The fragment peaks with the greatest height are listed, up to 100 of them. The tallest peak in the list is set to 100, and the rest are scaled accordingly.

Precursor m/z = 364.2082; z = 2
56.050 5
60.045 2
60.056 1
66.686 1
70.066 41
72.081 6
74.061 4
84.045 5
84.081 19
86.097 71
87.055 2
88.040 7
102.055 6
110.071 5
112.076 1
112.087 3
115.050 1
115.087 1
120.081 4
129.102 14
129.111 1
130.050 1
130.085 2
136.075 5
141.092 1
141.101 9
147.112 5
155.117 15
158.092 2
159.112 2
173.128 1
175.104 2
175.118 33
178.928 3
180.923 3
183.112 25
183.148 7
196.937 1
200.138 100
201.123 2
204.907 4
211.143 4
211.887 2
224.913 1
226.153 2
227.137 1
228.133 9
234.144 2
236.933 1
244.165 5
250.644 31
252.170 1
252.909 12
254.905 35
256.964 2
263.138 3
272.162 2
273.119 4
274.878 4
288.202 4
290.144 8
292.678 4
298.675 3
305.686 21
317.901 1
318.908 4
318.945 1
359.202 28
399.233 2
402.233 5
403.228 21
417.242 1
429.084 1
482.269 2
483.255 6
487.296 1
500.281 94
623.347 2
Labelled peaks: y1 +R at 175.118, y3 +SP at 359.202, b3 +SAI at 272.162, y1-NH3 at 158.092, y6-NH3 at 623.347, a1 at 60.045, a3 at 244.165, imm. P at 70.066, imm. L/I at 86.097, imm. R-NH3 at 112.087
Shortlist:
  SAIPSPR (prob. 45%)

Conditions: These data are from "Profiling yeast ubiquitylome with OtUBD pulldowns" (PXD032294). The specimen is from Saccharomyces cerevisiae. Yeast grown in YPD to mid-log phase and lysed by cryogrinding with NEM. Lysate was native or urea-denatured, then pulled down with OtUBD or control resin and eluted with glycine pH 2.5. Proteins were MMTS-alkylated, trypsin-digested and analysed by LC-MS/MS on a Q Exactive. Sample conditions: material: whole cell lysate, affinity pulldown eluate; medium: YPD; time: mid-exponential phase. Enzymatic digestion was performed using trypsin. MS/MS acquired on Q Exactive.